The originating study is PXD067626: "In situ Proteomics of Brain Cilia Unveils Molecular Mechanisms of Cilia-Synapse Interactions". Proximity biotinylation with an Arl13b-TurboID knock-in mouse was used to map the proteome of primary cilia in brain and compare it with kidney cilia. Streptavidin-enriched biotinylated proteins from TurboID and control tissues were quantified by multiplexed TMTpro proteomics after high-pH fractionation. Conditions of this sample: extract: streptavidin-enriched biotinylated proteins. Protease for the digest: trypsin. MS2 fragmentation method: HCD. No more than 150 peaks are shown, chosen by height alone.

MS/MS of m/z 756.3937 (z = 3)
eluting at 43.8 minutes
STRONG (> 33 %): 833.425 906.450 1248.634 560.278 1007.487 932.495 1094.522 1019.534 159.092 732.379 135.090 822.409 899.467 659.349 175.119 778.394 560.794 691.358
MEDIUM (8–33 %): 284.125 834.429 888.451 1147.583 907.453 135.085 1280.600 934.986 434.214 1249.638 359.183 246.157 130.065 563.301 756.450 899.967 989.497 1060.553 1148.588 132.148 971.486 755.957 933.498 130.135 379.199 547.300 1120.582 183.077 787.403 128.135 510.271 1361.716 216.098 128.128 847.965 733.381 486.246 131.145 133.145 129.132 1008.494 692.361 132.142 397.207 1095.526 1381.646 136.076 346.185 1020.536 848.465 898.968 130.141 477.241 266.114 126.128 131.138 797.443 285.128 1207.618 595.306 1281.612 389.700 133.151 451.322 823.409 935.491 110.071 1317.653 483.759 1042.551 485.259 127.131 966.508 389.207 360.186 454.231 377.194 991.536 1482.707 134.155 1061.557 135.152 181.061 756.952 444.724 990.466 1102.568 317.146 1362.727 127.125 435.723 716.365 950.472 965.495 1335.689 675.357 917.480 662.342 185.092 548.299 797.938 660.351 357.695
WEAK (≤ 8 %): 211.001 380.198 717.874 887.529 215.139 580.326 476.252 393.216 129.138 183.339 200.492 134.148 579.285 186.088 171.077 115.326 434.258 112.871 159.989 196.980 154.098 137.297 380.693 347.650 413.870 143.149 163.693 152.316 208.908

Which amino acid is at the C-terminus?
Arginine (R)

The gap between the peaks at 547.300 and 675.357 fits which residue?
A residue mass of 128.059, that of glutamine (Q), matches the observed gap of 128.057.

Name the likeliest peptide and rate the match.
- [TMTpro]-EEQSQITSQVTGQIGW[Oxidation]R, probability 90%

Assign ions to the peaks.
833.425 y7
906.450 b5
1248.634 y11
932.495 y8
1019.534 b6
159.092 W immonium
732.379 y6
175.119 y1
778.394 b4
691.358 b3
834.429 y7 13C
1147.583 y10
907.453 b5 13C
434.214 y3
1249.638 y11 13C
359.183 y2-H2O
563.301 b2
1060.553 y9
1148.588 y10 13C
132.148 reporter
933.498 y8 13C
130.135 reporter
547.300 y4
1120.582 b7
128.135 reporter
1361.716 y12
216.098 QS internal
128.128 reporter
733.381 y6 13C
131.145 reporter
133.145 reporter
129.132 reporter
692.361 b3 13C
132.142 reporter
1020.536 b6 13C
130.141 reporter
126.128 reporter
131.138 reporter
1207.618 b8
133.151 reporter
1317.653 b9-H2O
1042.551 y9-H2O
127.131 reporter
360.186 y2-H2O 13C
377.194 y2
991.536 a6
134.155 reporter
1061.557 y9 13C
135.152 reporter
1102.568 b7-H2O
317.146 TSQ internal
1362.727 y12 13C
127.125 reporter
675.357 y5
548.299 y4 13C
215.139 IT internal
129.138 reporter
134.148 reporter
186.088 GQ internal
434.258 b1

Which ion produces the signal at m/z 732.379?
The signal at m/z 732.379 is annotated y6: the last 6 residues (GQIGWR), charge 1+.

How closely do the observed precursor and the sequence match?
The expected m/z is 756.3911, making the error +3.5 ppm.

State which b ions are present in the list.
b1, b2, b3, b4, b5, b6, b7 and b8.

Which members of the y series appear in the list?
y1, y2, y3, y4, y5, y6, y7, y8, y9, y10, y11 and y12.